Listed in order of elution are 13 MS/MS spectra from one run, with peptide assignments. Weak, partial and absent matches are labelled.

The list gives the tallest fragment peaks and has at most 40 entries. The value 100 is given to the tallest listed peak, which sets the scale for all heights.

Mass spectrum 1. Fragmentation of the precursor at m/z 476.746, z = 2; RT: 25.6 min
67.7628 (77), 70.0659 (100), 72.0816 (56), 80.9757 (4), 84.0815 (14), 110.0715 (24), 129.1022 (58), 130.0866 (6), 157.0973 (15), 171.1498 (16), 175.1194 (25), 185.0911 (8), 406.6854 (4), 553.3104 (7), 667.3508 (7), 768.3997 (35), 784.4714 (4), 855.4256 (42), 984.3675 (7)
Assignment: PSTNSYKR
Estimated probability: 99%
Runners-up: none close
Formula: C40H65N13O14; Calculated monoisotopic mass: 951.4774 Da
Assigned peaks:
- Imm-P, 70.0659
- y_7, 855.4256
- y_6, 768.3997
- y_1, 175.1194
- a_2, 157.0973
- Imm-K-17, 84.0815
- b_2, 185.0911
- y_5, 667.3508
- y_4, 553.3104

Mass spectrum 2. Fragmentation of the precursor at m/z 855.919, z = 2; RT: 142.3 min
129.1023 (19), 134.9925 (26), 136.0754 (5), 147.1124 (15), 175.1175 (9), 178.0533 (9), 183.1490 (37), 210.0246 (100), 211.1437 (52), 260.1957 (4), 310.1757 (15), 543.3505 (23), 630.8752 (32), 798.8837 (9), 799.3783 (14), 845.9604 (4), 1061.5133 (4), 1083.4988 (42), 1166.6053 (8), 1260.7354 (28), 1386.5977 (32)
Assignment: LPISDTPSEMTEVYK as its M+1 isotope
Estimated probability: 90%
Runners-up: none close
Formula: C75H120N16O27S; Calculated monoisotopic mass: 1708.8230 Da
Assigned peaks:
- b_2, 211.1437
- y_9, 1083.4988
- a_2, 183.1490
- y_12, 1386.5977
- y_1-18, 129.1023
- y_1, 147.1124
- y_2, 310.1757
- Imm-Y, 136.0754

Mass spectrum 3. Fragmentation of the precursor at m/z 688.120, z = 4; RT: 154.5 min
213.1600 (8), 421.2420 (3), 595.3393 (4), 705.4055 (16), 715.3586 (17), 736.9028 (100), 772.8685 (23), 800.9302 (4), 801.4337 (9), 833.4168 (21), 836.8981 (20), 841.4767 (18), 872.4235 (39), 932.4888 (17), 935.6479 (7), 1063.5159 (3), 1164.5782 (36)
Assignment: VLHNAGLIDSQQPWYEGRPVLVTR as its M+1 isotope
Estimated probability: 60%
Runners-up: none close
Assigned peaks:
- y_12^2+, 736.9028
- b_7, 705.4055
- y_13^2+ isotope, 801.4337
- b_2, 213.1600
- y_13^2+, 800.9302
- y_10^2+, 595.3393

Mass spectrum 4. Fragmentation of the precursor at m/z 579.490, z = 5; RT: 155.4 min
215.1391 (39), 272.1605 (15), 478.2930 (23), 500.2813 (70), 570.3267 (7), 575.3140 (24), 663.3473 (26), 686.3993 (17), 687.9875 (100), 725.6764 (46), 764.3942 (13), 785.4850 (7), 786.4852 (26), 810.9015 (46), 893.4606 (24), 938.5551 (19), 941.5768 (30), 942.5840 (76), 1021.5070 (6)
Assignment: IASLNAFIGC[Carbamidomethyl]SHPEHVHQGQFLIC[Carbamidomethyl]R as its M+2 isotope
Estimated probability: 90%
Runners-up: none close
Formula: C127H195N39O35S2; Calculated monoisotopic mass: 2890.4119 Da
Assigned peaks:
- y_17^3+, 687.9875
- y_13^2+, 810.9015
- y_18^3+, 725.6764
- y_7, 893.4606
- b_3, 272.1605
- b_6, 570.3267
- y_8, 1021.5070

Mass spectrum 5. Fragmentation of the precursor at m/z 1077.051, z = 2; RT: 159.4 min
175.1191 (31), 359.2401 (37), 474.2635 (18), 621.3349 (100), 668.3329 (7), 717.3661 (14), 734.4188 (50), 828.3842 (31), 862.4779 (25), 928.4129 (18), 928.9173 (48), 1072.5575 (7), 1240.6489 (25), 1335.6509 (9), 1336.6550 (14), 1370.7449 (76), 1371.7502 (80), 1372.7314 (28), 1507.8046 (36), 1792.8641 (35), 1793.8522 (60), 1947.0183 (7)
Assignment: C[Carbamidomethyl]ASARISASERTQFLDALR as its M+1 isotope
Estimated probability: 90%
Runners-up: none close
Formula: C89H150N30O30S; Calculated monoisotopic mass: 2151.0855 Da
Assigned peaks:
- b_16, 1793.8522
- y_6, 734.4188
- y_3, 359.2401
- y_1, 175.1191
- y_7, 862.4779
- y_4, 474.2635

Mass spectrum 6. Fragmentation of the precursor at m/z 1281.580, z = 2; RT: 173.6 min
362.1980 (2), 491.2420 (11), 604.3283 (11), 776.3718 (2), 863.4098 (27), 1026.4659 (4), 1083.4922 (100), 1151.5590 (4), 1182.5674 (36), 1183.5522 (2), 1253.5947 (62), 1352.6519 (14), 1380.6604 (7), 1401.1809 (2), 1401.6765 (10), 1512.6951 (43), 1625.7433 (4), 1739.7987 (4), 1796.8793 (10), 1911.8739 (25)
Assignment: YIGDMAN[Deamidated]GNIC[Carbamidomethyl]VAVGYSGDLEQSK
Estimated probability: 85%
Runners-up: YIGDMANGN[Deamidated]IC[Carbamidomethyl]VAVGYSGDLEQSK (5%)
Formula: C108H168N28O40S2; Calculated monoisotopic mass: 2561.1414 Da
Assigned peaks under the best match:
- y_10, 1083.4922
- y_12, 1253.5947
- y_14, 1512.6951
- y_11, 1182.5674
- y_8, 863.4098
- y_18, 1911.8739
- y_13, 1352.6519
- y_5, 604.3283
- y_4, 491.2420
- y_17, 1796.8793
- y_9, 1026.4659
- y_16, 1739.7987
- y_3, 362.1980
- y_7, 776.3718

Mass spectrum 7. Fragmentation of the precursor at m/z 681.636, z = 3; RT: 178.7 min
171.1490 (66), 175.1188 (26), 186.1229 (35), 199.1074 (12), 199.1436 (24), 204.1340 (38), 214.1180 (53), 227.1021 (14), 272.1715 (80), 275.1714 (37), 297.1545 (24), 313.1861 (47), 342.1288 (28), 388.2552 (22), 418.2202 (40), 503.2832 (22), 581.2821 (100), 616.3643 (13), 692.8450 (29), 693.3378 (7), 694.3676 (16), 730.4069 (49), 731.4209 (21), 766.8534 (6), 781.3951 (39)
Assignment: GGDSLMAVGDDDQSIYGWR as its M+1 isotope
Estimated probability: 80%
Runners-up: DGGSLMAVGDDDQSIYGWR as its M+1 isotope (10%)
The evidence is split between these peptides.
Assigned peaks under the best match:
- y_4, 581.2821
- y_3, 418.2202
- y_6, 781.3951
- y_1, 175.1188
- y_5, 694.3676

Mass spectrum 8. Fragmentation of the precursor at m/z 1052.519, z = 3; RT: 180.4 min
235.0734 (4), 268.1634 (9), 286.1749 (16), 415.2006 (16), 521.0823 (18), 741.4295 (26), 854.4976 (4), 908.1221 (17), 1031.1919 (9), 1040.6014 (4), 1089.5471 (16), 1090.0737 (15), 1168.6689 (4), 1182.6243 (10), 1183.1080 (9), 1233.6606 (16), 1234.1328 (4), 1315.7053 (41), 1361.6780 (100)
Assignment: VVSM[Oxidation]PC[Carbamidomethyl]TSVFDAQDAAYKQSVLPLEVGAR as its M+1 isotope
Estimated probability: 85%
Runners-up: none close
Formula: C137H220N36O45S2; Calculated monoisotopic mass: 3153.5475 Da
Assigned peaks:
- y_25^2+, 1361.6780
- y_7, 741.4295
- b_4-18, 415.2006
- y_20^2+, 1089.5471
- b_3, 286.1749
- y_22^2+, 1182.6243
- b_3-18, 268.1634
- internal SM[Oxidation], 235.0734
- y_10, 1040.6014
- y_8, 854.4976
- y_11, 1168.6689

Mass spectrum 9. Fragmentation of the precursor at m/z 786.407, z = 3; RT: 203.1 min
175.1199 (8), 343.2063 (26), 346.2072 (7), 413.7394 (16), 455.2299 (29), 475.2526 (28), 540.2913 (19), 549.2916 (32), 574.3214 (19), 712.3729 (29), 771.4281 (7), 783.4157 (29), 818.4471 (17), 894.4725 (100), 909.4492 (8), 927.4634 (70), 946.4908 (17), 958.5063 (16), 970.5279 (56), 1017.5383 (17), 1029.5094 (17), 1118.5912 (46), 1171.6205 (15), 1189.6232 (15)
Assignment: HFIVSGAASGLGAATAQMLVEAGAK
Estimated probability: 55%
Runners-up: HFIVSGAASGLGAATAQMLIDAGAK (35%)
The evidence is split between these peptides.
Assigned peaks under the best match:
- b_10, 927.4634
- y_11, 1118.5912
- b_12^2+, 549.2916
- b_8, 783.4157
- b_7, 712.3729
- b_10-18^2+, 455.2299
- y_5, 475.2526
- y_6, 574.3214
- b_12-18^2+, 540.2913
- y_10, 1017.5383
- y_8, 818.4471
- y_9, 946.4908
- y_12, 1189.6232
- y_12-18, 1171.6205
- b_10-18, 909.4492
- y_4, 346.2072

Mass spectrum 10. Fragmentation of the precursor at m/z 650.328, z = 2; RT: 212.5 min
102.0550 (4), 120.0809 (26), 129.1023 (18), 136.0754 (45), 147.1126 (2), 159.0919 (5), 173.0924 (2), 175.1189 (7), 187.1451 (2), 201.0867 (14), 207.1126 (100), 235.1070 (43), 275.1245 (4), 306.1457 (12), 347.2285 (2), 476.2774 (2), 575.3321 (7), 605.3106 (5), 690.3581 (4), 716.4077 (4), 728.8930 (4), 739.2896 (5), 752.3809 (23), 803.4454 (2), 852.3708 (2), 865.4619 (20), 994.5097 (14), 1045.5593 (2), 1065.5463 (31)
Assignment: SFAELFEESLK
Estimated probability: 99%
Runners-up: none close
Formula: C60H90N12O20; Calculated monoisotopic mass: 1298.6394 Da
Assigned peaks:
- a_2, 207.1126
- b_2, 235.1070
- y_9, 1065.5463
- Imm-F, 120.0809
- y_6, 752.3809
- y_7, 865.4619
- y_1-18, 129.1023
- internal AE, 201.0867
- y_8, 994.5097
- b_3, 306.1457
- y_5, 605.3106
- Imm-E, 102.0550
- y_1, 147.1126
- internal AE-28, 173.0924
- y_3, 347.2285
- y_4, 476.2774

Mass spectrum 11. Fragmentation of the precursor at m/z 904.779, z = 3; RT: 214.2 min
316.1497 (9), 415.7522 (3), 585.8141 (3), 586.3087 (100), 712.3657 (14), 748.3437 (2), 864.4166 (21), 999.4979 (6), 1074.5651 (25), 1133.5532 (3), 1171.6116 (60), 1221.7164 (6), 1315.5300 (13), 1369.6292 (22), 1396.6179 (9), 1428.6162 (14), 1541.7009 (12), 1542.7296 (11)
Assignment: MYNDYLGHSSFILPPLPN[Deamidated]TQFTR
Estimated probability: 35%
Runners-up: MYNDYLGHSSFILPPLPNTQ[Deamidated]FTR (20%)
The peaks do not settle the modification site.
Assigned peaks under the best match:
- y_10^2+, 586.3087
- y_10, 1171.6116
- y_9, 1074.5651
- y_7, 864.4166
- b_12, 1428.6162
- b_11, 1315.5300
- b_13, 1541.7009

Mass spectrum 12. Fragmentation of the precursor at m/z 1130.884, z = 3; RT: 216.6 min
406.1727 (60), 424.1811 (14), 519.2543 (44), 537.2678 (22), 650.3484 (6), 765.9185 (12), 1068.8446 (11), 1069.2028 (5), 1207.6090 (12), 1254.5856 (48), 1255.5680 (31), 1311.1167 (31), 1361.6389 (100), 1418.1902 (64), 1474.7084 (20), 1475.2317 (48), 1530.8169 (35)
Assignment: EGPGTLITIDEEESMEQPIISGIAFNRDEAK as its M+1 isotope
Estimated probability: 60%
Runners-up: none close
Assigned peaks:
- y_24^2+, 1361.6389
- y_25^2+, 1418.1902
- y_22^2+, 1254.5856
- y_14, 1530.8169
- y_23^2+, 1311.1167
- b_6-18, 537.2678
- y_26^2+, 1474.7084
- b_5-18, 424.1811
- y_11, 1207.6090
- y_14^2+, 765.9185
- b_7-18, 650.3484

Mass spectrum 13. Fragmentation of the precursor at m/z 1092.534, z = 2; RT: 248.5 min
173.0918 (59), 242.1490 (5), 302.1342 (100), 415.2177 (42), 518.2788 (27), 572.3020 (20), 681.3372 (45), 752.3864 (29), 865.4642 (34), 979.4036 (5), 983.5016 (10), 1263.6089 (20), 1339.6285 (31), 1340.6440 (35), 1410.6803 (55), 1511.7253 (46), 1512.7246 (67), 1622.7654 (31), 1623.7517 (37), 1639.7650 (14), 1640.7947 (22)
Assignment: TAELQQTADMLDLAYEELK as its M+2 isotope
Estimated probability: 99%
Runners-up: none close
Formula: C94H152N22O35S; Calculated monoisotopic mass: 2181.0511 Da
Assigned peaks:
- b_3, 302.1342
- y_13 isotope, 1512.7246
- b_2, 173.0918
- y_12, 1410.6803
- y_13, 1511.7253
- y_5, 681.3372
- b_4, 415.2177
- y_7, 865.4642
- y_11, 1339.6285
- y_14-17, 1622.7654
- y_6, 752.3864
- y_4, 518.2788
- internal LQ, 242.1490

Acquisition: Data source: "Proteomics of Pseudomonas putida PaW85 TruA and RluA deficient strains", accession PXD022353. Taxon: Pseudomonas putida KT2440. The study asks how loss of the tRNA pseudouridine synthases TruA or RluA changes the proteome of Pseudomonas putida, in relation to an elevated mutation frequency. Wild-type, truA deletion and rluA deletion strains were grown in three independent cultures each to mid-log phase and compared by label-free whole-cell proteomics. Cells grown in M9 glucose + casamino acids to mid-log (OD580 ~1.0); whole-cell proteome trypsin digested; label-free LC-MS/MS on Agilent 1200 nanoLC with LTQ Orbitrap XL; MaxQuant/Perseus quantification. Sample details: strain: PaW85 (KT2440 isogenic); material: whole cells; genotype: rluA deletion; medium: M9 glucose + casamino acids; time: mid-log phase. Peptides were produced with trypsin as the protease. The spectra were recorded on LTQ Orbitrap XL.